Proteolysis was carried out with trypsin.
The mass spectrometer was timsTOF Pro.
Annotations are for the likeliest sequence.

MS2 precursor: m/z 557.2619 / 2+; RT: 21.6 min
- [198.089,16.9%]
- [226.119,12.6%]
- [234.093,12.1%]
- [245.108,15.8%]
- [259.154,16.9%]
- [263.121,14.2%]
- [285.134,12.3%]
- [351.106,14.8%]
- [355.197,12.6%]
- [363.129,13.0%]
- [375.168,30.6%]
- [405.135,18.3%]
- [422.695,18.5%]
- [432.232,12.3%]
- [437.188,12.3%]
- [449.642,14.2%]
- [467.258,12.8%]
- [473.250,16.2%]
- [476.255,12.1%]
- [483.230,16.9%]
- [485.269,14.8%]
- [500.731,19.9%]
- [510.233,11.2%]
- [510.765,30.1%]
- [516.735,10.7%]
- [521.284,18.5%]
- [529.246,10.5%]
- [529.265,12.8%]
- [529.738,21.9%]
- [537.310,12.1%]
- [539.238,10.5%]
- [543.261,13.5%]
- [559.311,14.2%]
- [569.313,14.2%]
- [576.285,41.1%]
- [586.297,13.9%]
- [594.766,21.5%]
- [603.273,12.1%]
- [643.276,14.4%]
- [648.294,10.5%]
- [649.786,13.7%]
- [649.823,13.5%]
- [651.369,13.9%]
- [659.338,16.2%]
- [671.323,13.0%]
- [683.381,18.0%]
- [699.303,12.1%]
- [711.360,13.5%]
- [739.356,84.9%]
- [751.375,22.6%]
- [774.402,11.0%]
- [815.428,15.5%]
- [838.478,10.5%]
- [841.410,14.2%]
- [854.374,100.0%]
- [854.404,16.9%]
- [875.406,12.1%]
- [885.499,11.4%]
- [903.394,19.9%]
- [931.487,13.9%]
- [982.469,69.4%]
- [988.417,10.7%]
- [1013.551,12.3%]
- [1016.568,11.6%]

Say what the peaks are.
b3 at 375.168; y3 at 432.232; y8-NH3²⁺ at 483.230; y5 at 576.285; y6 at 739.356; y7 at 854.374; y8 at 982.469

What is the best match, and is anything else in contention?
MKDYGSAWR
Conf.: secure

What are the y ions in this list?
y3, y5, y6, y7 and y8.

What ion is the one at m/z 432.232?
m/z 432.232 is labelled y3, which refers to the last 3 residues (AWR), charge 1+.